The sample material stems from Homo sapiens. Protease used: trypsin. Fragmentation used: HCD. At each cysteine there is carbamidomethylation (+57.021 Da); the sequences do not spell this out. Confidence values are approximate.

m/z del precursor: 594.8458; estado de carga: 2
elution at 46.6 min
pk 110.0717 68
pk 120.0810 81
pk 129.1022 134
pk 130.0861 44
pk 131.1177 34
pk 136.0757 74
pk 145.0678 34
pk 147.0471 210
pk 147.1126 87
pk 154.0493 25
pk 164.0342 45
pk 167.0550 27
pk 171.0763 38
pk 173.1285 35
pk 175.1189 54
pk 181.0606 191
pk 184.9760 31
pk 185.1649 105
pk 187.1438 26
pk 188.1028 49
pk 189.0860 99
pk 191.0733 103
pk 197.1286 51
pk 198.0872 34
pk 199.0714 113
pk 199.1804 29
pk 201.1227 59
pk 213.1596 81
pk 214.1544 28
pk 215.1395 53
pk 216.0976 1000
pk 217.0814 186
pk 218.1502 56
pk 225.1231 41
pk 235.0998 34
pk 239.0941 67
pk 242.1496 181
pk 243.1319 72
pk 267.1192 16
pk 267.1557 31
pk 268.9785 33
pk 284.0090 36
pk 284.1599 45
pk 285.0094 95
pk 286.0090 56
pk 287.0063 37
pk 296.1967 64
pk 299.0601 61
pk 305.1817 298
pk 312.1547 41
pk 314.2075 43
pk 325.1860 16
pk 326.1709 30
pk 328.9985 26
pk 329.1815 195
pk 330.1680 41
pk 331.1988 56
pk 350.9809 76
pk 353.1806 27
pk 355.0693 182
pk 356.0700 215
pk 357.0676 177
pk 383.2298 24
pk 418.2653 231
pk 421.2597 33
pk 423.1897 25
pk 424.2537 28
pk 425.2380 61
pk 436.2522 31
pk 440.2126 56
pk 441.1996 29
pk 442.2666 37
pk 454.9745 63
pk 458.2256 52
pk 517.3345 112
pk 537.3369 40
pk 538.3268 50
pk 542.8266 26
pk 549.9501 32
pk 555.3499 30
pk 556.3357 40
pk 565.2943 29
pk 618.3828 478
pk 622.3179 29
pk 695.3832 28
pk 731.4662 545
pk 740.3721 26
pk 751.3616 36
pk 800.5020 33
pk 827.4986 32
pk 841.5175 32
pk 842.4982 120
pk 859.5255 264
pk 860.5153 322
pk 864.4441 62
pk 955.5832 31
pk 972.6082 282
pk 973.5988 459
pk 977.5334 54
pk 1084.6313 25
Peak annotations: [(147.1126, "y1 +K"), (218.1502, "y2 +A"), (305.1817, "y3 +S"), (418.2653, "y4 +I"), (517.3345, "y5 +V"), (618.3828, "y6 +T"), (731.4662, "y7 +I"), (860.5153, "y8 +Q[+0.9840]"), (973.5988, "y9 +L"), (216.0976, "b2 +SQ"), (329.1815, "b3 +L"), (458.2256, "b4 +Q[+0.9840]"), (129.1022, "y1-18"), (130.0861, "y1-17"), (201.1227, "y2-17"), (842.4982, "y8-18"), (955.5832, "y9-18"), (1084.6313, "y10-17"), (198.0872, "b2-18"), (199.0714, "b2-17"), (312.1547, "b3-17"), (440.2126, "b4-18"), (441.1996, "b4-17"), (188.1028, "a2"), (185.1649, "internal VI-28"), (187.1438, "internal IT-28"), (197.1286, "internal IT-18"), (213.1596, "internal VI"), (214.1544, "internal QL-28"), (215.1395, "internal IT"), (242.1496, "internal QL"), (243.1319, "internal LQ[+0.9840]"), (296.1967, "internal ITV-18"), (314.2075, "internal ITV")]
Candidate: SQLQ[+0.9840]ITVISAK
Confidence: about even
Could also be: SQ[+0.9840]LQITVISAK - less likely
These differ only in where the modification sits.
Taxon: Homo sapiens; Precursor neutral mass: 1187.677 Da